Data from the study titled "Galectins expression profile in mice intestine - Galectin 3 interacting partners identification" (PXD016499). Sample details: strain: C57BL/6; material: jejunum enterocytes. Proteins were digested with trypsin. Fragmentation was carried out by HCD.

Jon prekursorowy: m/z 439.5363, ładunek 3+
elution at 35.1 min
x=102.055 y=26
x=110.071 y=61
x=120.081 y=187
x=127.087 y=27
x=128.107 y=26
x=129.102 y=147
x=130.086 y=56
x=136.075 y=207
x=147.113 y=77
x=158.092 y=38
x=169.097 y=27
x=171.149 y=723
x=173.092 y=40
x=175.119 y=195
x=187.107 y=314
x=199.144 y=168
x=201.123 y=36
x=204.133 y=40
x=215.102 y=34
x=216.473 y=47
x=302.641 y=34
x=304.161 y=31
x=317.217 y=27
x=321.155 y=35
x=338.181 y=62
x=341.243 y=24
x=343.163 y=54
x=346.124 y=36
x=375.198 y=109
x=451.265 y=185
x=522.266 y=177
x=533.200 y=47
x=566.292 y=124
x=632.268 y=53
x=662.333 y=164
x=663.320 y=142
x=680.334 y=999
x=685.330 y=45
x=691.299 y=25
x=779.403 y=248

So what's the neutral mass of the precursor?
1315.587 Da, calculated as (m/z − 1.00728) × 3.

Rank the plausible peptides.
#1 C(+57.02)DKEVYFAER	almost certain

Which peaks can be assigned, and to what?
imm E (102.06); imm F (120.08); imm Y (136.08); y1-NH3 (158.09); y1 (175.12); y2 (304.16); y3 (375.20); y4 (522.27); b4 (533.20); b5 (632.27); y5 (685.33)
Another precursor seems to contribute: VVNDLYR, charge 2, m/z 439.74; its peaks: b2 (199.14); y2 (338.18); y3 (451.27); y4 (566.29); y5 (680.33); y6 (779.40)